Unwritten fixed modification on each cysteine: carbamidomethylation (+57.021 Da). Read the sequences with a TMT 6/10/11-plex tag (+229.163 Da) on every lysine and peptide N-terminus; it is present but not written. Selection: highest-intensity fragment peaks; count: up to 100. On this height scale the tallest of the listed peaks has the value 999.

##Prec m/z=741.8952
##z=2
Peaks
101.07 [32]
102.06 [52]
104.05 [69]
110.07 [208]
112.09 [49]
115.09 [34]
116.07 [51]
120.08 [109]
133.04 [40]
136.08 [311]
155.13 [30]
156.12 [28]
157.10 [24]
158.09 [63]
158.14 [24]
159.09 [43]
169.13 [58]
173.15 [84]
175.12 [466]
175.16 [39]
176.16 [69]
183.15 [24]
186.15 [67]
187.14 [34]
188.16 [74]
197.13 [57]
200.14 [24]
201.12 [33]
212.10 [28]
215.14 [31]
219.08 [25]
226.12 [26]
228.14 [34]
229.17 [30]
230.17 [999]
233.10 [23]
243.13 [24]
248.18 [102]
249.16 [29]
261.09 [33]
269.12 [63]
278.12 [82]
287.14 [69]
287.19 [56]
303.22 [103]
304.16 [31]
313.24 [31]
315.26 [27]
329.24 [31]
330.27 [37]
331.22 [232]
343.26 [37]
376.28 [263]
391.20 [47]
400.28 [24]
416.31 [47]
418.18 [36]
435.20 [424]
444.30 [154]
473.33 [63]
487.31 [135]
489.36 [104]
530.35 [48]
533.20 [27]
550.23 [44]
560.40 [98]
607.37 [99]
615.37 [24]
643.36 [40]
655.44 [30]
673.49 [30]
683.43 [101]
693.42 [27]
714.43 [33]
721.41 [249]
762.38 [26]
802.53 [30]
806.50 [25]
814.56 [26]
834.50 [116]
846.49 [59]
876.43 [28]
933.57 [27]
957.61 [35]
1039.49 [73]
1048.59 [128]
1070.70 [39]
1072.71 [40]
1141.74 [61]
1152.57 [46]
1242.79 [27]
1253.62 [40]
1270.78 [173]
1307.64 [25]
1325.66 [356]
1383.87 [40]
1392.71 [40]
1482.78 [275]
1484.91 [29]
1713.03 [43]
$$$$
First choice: TIYNLVDMER (confident, 99%)
Molecular formula: C62[13C]4H108N15[15N]O20S
Calculated mass: 1481.7751 Da
Mass error: +0.5 ppm
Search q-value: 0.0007
Neutral mass: 1481.776 Da
Order taken from the database: none
What each peak is: imm E = 102.06, imm M = 104.05, imm R-NH3 = 112.09, imm Y = 136.08, y(1)-NH3 = 158.09, y(1) = 175.12, tag ion = 230.17, y(2)-NH3 = 287.14, a(1) = 303.22, y(2) = 304.16, b(1) = 331.22, internal-IYN = 391.20, a(2) = 416.31, y(3)-NH3 = 418.18, y(3) = 435.20, b(2) = 444.30, y(4)-NH3 = 533.20, y(4) = 550.23, b(3) = 607.37, a(4) = 693.42, b(4) = 721.41, y(6) = 762.38, a(5) = 806.50, b(5) = 834.50, y(7) = 876.43, b(6) = 933.57, y(8) = 1039.49, b(7) = 1048.59, y(9) = 1152.57, precursor = 1482.78

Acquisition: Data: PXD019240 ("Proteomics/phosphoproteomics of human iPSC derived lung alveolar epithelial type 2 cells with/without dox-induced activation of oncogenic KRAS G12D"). The sample analysed here came from Homo sapiens. The sample: strain: iPSC line with NKX2-1 GFP and SFTPC tdTomato reporters; material: iPSC-derived alveolar epithelial type 2 cells; genotype: doxycycline-inducible KRAS G12D in AAVS1; extract: whole proteome; tmt mix: doxycycline vs vehicle. Digestion protease: trypsin. MS instrument: Q Exactive HF-X. The peak lists were processed by MaxQuant, which moves fragments of known charge to their 1+ m/z.